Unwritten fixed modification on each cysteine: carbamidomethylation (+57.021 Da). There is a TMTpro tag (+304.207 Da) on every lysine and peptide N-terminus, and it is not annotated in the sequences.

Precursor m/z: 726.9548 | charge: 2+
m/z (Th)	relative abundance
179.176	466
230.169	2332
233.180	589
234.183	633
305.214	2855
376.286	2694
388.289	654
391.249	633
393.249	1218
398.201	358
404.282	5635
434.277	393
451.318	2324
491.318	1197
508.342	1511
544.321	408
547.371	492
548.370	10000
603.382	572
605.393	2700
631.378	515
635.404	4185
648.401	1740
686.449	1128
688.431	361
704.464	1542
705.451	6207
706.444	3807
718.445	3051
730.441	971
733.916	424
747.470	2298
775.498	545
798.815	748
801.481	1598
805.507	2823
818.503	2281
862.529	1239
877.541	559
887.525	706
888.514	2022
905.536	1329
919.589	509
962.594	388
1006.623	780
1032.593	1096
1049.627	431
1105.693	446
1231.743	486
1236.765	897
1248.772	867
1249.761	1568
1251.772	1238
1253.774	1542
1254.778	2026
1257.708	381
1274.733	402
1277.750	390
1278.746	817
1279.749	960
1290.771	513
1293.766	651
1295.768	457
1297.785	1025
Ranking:
1. VSR[Deamidated]VASPK - 90%
Formula: C52[13C]14H115N13[15N]4O18
Theoretical neutral mass: 1451.8957 Da
Mass error: -0.5 ppm
Explained intensity: 57%
Backbone bonds with an ion: 7 of 7
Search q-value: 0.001
From protein: Microtubule-associated protein 1B (MAP1B, P46821)
Position in protein: 2284-2291
Species: Homo sapiens
Measured neutral mass: 1451.895 Da
Order not fixed by the main ion series: none
Ions assigned: {"y1": 451.318, "y2": 548.370, "y3": 635.404, "y4": 706.444, "y5": 805.507, "y6": 962.594, "y7": 1049.627, "b1": 404.282, "b2": 491.318, "b3": 648.401, "b4": 747.470, "b5": 818.503, "b6": 905.536, "y4-H2O": 688.431, "y7-NH3": 1032.593, "b3-NH3": 631.378, "b4-NH3": 730.441, "b5-NH3": 801.481, "b6-H2O": 887.525, "b6-NH3": 888.514, "a1": 376.286, "a6": 877.541, "prec-NH3++": 718.445, "intact tag": 305.214}

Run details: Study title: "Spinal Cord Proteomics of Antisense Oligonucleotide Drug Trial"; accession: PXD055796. Material from Homo sapiens was analysed. Proteins were proteolysed with trypsin. MS/MS on Orbitrap Astral, fragmentation by HCD.